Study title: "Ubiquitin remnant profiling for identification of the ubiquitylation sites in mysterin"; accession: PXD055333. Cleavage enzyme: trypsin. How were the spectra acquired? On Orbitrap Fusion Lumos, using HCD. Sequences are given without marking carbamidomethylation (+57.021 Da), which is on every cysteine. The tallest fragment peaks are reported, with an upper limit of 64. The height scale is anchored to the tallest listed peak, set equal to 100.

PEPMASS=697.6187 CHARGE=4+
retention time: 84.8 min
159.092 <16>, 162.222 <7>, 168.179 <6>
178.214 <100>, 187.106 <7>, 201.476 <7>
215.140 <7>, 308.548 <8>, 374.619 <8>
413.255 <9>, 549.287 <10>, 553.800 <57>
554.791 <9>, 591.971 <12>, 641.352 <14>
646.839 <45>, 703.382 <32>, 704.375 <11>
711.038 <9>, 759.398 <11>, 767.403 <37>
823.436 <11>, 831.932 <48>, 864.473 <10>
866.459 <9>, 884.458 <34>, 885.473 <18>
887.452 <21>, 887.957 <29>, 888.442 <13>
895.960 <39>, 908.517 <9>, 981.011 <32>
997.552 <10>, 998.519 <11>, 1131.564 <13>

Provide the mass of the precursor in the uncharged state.
M = (m/z − 1.00728) × 4 = 2786.446 Da.

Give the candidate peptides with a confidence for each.
AK(+114.04)VLDWGLQEQLWPHMEALRPR
How sure: almost certain, 99%
Not ruled out: n/a

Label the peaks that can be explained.
553.800 (y9(2+)), 646.839 (y10(2+)), 703.382 (y11(2+)), 767.403 (y12(2+)), 831.932 (y13(2+)), 895.960 (y14(2+)), 981.011 (y16(2+)), 1131.564 (y18(2+)), 413.255 (b3), 884.458 (b7), 997.552 (b8), 887.452 (y14-NH3(2+)), 866.459 (b7-H2O), 554.791 (b9-NH3(2+)), 159.092 (Imm-W), 887.957 (y14-NH3(2+) isotope)

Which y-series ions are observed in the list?
y9, y10, y11, y12, y13, y14, y16 and y18.

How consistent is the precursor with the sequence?
m/z calculated: 697.6182. Resulting error: +0.7 ppm.